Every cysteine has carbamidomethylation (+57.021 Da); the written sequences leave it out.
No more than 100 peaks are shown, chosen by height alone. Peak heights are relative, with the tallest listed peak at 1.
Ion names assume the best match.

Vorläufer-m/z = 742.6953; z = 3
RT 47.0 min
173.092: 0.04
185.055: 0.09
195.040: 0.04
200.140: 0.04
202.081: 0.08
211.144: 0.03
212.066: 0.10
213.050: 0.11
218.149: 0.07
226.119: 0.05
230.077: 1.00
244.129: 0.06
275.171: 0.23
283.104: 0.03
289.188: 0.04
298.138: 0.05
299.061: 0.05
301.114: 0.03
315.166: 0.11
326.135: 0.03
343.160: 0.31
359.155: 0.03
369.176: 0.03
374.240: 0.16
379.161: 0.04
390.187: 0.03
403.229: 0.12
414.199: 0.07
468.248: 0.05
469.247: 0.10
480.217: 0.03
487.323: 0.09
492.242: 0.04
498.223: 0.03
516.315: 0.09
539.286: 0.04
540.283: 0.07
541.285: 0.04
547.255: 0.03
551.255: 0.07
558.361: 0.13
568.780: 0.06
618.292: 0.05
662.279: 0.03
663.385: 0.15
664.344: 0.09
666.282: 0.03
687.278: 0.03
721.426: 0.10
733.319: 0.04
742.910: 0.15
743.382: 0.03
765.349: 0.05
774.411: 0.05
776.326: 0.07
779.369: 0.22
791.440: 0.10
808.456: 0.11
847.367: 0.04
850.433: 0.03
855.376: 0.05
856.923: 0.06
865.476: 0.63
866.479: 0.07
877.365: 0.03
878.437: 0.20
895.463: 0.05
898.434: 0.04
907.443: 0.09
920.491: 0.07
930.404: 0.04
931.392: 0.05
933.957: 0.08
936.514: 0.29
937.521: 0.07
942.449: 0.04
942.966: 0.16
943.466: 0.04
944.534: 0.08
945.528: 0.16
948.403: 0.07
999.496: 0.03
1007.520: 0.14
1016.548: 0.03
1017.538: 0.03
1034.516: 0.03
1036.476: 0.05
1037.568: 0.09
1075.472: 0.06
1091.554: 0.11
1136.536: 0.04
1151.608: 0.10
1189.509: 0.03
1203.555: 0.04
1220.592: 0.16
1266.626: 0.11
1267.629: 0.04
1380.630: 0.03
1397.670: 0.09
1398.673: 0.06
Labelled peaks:
173.092  internal AT
200.140  y2-H2O
202.081  a2
212.066  b2-H2O
213.050  b2-NH3
218.149  y2
230.077  b2
244.129  internal DK
275.171  y3
315.166  a3
326.135  b3-NH3
343.160  b3
359.155  internal ATAD
374.240  y4
379.161  internal AGSY
414.199  b4
487.323  y5
498.223  b5-NH3
558.361  y6
721.426  y7
808.456  y8
865.476  y9
866.479  y9 13C
898.434  y18-NH3 2+
933.957  y19-NH3 2+
936.514  y10
937.521  y10 13C
1037.568  y11
1075.472  b10
1151.608  y12
1189.509  b11
1266.626  y13
1267.629  y13 13C
1380.630  y14-NH3
1397.670  y14
1398.673  y14 13C
Best match: DNIATADKMDNTAGSYALVGAK 0.99
Calculated monoisotopic mass: 2225.0634 Da
Mass error: +0.3 ppm
Intensity explained: 53%
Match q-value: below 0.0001
Protein match: Amidase domain-containing protein (SMACR_00502, A0A8S9A442)
Taxon: Sordaria macrospora
Residues whose order the peaks leave open: D1-N2, T5-K8, A21-K22

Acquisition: The sample originates from Sordaria macrospora. Sample conditions: strain: R19027 (wild type); genotype: wild type; genome: PRJNA391581; material: mycelium; time: 7 days; medium: BMM liquid medium; method: trypsin digestion, pH 8. Protein cleavage by trypsin.